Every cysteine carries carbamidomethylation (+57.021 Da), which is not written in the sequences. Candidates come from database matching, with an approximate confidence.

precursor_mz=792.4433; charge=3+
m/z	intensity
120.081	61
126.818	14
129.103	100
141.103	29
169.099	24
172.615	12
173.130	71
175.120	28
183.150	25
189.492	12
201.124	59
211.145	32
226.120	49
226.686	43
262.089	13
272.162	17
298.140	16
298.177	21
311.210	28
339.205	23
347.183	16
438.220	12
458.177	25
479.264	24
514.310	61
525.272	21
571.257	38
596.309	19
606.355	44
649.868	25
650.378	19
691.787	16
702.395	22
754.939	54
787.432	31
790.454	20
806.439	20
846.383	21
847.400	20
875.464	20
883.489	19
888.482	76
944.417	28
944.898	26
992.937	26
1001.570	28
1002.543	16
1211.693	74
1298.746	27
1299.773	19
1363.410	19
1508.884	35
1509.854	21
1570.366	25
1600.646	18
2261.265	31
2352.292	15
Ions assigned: AP-CO internal (141.10), AP internal (169.10), a2+ (173.13), y1+ (175.12), PL-CO internal (183.15), b2+ (201.12), PL internal (211.15), PAG internal (226.12), TC internal (262.09), b3+ (272.16), PLS internal (298.18), PAGI internal (339.21), b6-H2O+ (479.26), y4+ (514.31), PAGIAD internal (525.27), y10++ (606.36), y11++ (649.87), y13++ (754.94), y6+ (787.43), y14++ (790.45), y16++ (883.49), y7+ (888.48), y8+ (1001.57), y10+ (1211.69), y11+ (1298.75), y13+ (1508.88)
Top candidate: SLAPAGIADAPLSPLLTCIPNKR (prob. 99%)
Formula: C105H179N29O31S
Calculated mass: 2374.3043 Da
Precursor mass error: +1.6 ppm
Backbone bonds with an ion: 12 of 22
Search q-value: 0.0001
Organism: Homo sapiens
Measured neutral mass: 2374.308 Da

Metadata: The sample originates from Homo sapiens. The study asks how G-quadruplex structures in core promoter DNA influence transcription by identifying nuclear proteins that bind a biotin-labeled G4-forming core promoter DNA. Pull-downs with HEK293T nuclear extract were done with or without the G4-stabilizing ligand TMPyP4 (20 µM). Recorded for this sample: strain: HEK293T; material: nuclear extract; extract: pull-down with biotinylated G4-containing core promoter DNA; treatment: vehicle (DMSO). The protease used was trypsin. The peptide ions were fragmented by HCD; the mass spectrometer was Orbitrap Exploris 480.